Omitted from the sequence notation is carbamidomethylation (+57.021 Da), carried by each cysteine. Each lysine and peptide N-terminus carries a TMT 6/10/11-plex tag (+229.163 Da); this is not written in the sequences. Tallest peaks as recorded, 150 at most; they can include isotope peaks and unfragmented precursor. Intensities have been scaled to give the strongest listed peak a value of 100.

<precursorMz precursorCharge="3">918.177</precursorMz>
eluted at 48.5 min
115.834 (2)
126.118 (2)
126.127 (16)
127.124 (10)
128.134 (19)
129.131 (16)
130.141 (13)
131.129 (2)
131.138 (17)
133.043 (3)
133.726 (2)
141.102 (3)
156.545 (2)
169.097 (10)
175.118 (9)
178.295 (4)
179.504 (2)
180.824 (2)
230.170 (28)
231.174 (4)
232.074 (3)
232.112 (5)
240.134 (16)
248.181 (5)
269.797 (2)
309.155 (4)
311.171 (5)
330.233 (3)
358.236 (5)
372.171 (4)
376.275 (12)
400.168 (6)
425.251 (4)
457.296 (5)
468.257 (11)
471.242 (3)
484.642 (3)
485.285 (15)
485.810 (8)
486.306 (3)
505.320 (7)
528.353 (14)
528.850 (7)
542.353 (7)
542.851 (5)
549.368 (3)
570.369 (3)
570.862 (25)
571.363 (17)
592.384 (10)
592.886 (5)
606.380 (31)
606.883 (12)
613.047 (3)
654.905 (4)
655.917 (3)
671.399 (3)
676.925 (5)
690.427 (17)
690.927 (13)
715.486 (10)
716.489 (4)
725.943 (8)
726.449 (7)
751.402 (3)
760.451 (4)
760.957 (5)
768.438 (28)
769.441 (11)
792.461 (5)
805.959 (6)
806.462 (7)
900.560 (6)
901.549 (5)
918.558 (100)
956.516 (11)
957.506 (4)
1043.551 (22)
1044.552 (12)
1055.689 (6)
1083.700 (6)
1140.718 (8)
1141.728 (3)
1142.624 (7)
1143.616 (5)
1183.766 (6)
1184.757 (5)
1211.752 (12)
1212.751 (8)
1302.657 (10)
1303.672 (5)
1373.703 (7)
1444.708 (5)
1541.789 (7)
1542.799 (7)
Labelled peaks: y1 at 175.118, y5 at 485.285, y8 at 768.438, y10 at 956.516, y11 at 1043.551, y12 at 1142.624, y13 at 1302.657, y14 at 1373.703, y15 at 1444.708, y16 at 1541.789, b1 at 358.236, b2 at 715.486, b4^2+ at 457.296, b5^2+ at 485.810, b6 at 1083.700, b6^2+ at 542.353, b7 at 1140.718, b7^2+ at 570.862, b8 at 1211.752, b8^2+ at 606.380, b9^2+ at 654.905, b10^2+ at 690.427, b11^2+ at 725.943, b12^2+ at 805.959, y5-17 at 468.257, y8-17 at 751.402, a1 at 330.233, a8 at 1183.766, internal AP-28 at 141.102, internal AP at 169.097, internal AC at 232.074, internal APA at 240.134, internal APAA at 311.171, internal PAAC at 400.168, Imm-C(cam) at 133.043, intact tag at 230.170, reporter ion at 126.118, reporter ion at 126.127, reporter ion at 127.124, reporter ion at 128.134, reporter ion at 129.131, reporter ion at 130.141, reporter ion at 131.138, intact tag M+1 at 231.174, b6^2+ M+1 at 542.851, b7^2+ M+1 at 571.363, b8^2+ M+1 at 606.883, b10^2+ M+1 at 690.927, b2 M+1 at 716.489, b11^2+ M+1 at 726.449, y8 M+1 at 769.441, b12^2+ M+1 at 806.462, y11 M+1 at 1044.552, b7 M+1 at 1141.728, b8 M+1 at 1212.751, y13 M+1 at 1303.672, y16 M+1 at 1542.799
Peptide: QKPTGIGAPAACVSSTPSVPAAAR
Estimated confidence: very high, 99%
Formula: C113[13C]8H204N32[15N]2O36S; Monoisotopic mass: 2751.5107 Da; Cleavages seen: 16 of 23; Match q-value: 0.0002; Protein: Symplekin (Sympk, Q80X82); Measured neutral mass: 2751.509 Da; Residues whose order the peaks leave open: P3-T4, S15-T16, P17-V19, P20-A23

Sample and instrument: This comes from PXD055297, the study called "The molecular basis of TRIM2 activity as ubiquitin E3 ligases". The study covers Homo sapiens and Mus musculus. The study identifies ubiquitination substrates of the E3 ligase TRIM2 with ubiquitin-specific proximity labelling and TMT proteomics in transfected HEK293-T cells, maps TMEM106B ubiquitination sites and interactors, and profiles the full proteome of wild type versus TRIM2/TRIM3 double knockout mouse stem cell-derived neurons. Recorded for this sample: method: TMT isobaric labelling, high pH reversed-phase fractionation, nanoLC-MS/MS DDA; fraction: fraction 3. The proteins underwent trypsin digestion. Fragmented by HCD.